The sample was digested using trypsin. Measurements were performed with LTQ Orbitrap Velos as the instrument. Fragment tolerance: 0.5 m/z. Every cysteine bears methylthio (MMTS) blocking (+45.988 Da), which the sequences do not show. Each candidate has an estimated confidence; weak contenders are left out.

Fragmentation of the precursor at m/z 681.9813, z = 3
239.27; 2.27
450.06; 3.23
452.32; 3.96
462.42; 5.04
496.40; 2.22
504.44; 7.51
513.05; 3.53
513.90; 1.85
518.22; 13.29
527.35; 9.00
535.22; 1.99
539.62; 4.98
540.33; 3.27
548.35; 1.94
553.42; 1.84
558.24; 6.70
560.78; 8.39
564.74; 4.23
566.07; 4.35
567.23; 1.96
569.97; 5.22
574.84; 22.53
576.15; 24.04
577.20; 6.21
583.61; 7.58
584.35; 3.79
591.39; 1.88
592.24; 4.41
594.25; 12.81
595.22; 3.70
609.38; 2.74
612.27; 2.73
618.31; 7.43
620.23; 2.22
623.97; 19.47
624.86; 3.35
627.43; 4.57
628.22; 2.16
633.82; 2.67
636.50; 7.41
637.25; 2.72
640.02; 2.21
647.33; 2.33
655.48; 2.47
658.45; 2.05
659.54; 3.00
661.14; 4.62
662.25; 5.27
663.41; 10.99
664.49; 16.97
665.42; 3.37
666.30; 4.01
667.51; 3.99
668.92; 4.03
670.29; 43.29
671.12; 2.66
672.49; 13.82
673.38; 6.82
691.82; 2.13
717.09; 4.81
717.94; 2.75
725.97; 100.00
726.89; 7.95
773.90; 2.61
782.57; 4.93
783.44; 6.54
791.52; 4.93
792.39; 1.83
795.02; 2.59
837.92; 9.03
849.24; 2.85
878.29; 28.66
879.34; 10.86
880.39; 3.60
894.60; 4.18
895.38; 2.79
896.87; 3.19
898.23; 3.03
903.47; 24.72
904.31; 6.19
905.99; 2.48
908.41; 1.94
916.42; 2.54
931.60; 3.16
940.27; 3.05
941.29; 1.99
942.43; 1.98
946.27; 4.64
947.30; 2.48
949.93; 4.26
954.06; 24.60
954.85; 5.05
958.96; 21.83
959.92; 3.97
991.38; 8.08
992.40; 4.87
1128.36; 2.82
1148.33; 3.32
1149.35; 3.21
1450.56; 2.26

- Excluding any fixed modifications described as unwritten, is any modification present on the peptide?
  Nope.

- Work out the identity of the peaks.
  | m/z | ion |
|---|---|
| 496.40 | y9++ |
| 518.22 | b9-H2O++ |
| 527.35 | b9++ |
| 564.74 | y10++ |
| 574.84 | b10-H2O++ |
| 576.15 | b5-H2O |
| 577.20 | b5-H2O iso1 |
| 594.25 | b5 |
| 595.22 | b5 iso1 |
| 662.25 | y6 |
| 691.82 | b12++ |
| 725.97 | y13++ |
| 837.92 | y15++ |
| 878.29 | y8 |
| 879.34 | y8 iso1 |
| 903.47 | y16++ |
| 905.99 | b16++ |
| 916.42 | b8 |
| 954.06 | y17++ |
| 991.38 | y9 |
| 992.40 | y9 iso1 |
| 1128.36 | y10 |
| 1450.56 | y13 |

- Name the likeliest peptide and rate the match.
    HTMSHPPQHISEAENNSK, secure

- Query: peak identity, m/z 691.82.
  The peak at m/z 691.82 belongs to b12++, i.e. the first 12 residues (HTMSHPPQHISE), charge 2+.

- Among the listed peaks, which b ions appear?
  b5, b8, b9, b12 and b16.

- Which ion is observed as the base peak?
  m/z 725.97 = y13++; the last 13 residues (PPQHISEAENNSK), charge 2+.

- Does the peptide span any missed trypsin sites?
  No missed cleavages.